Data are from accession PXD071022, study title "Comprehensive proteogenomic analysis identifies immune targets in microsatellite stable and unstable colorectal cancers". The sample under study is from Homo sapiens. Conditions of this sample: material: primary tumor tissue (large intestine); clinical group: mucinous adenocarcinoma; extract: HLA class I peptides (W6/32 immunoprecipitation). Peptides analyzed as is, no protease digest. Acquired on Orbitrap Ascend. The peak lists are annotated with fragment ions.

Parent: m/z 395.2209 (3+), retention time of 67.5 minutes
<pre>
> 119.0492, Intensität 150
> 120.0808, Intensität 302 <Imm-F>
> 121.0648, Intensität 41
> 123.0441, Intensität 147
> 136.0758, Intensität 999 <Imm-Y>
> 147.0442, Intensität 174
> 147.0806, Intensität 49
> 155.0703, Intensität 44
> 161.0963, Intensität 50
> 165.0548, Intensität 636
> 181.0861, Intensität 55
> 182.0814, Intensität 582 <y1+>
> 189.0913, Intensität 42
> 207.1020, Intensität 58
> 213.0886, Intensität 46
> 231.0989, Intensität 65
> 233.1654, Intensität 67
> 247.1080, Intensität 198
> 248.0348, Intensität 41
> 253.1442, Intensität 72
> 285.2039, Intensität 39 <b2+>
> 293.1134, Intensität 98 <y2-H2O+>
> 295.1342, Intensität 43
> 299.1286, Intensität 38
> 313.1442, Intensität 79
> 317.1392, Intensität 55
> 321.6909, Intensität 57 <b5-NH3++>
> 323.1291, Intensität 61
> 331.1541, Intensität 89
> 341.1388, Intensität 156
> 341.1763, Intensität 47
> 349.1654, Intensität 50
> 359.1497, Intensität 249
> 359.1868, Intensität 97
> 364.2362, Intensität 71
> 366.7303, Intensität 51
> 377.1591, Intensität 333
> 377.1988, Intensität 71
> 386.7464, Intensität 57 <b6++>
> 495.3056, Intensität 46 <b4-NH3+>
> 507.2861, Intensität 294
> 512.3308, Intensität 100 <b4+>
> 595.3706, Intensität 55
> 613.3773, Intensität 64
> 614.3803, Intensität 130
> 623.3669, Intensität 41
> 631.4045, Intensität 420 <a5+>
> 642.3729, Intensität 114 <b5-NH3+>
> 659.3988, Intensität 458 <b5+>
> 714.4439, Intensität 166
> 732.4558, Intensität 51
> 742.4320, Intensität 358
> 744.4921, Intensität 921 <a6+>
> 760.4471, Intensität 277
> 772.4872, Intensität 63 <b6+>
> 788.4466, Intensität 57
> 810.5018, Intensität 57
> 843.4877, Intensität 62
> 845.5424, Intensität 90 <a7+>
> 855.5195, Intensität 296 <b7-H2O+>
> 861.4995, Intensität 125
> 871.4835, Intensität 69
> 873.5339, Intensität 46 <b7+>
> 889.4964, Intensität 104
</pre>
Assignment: KRLNFITEY (0.99)
Elemental formula: C55H86N14O15 | Error: +1.0 ppm | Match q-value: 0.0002 | Species: Homo sapiens | Precursor neutral mass: 1182.641 Da